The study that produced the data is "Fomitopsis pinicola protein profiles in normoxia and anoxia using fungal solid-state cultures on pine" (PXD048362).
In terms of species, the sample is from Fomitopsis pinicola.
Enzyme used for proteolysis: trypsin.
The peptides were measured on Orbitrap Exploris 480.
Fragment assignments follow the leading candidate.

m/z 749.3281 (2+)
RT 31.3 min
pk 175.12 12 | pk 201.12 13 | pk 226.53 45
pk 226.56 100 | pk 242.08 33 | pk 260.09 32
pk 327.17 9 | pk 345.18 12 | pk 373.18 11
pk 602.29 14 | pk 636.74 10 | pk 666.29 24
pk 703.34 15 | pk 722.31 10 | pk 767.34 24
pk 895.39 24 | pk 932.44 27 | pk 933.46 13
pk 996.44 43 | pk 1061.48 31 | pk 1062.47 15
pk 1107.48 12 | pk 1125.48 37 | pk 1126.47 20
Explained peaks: 175.12 [y(1)]; 666.29 [y(6)]; 767.34 [y(7)]; 895.39 [y(8)]; 996.44 [y(9)]; 1125.48 [y(10)]; 260.09 [b(3)]; 373.18 [b(4)]; 1061.48 [b(11)]; 602.29 [y(6)-CH4SO]; 703.34 [y(7)-CH4SO]; 932.44 [y(9)-CH4SO]; 1107.48 [y(10)-H2O]; 242.08 [b(3)-H2O]; 345.18 [a(4)]
Candidate: GSDIETQTSAAM[Oxidation]DR
Estimated probability: 0.99
Runners-up: none
Elemental formula: C57H96N18O27S
Calculated monoisotopic mass: 1496.6413 Da
Intensity explained: 60%
Residues whose order the peaks leave open: G1-D3, S9-A11, M12-D13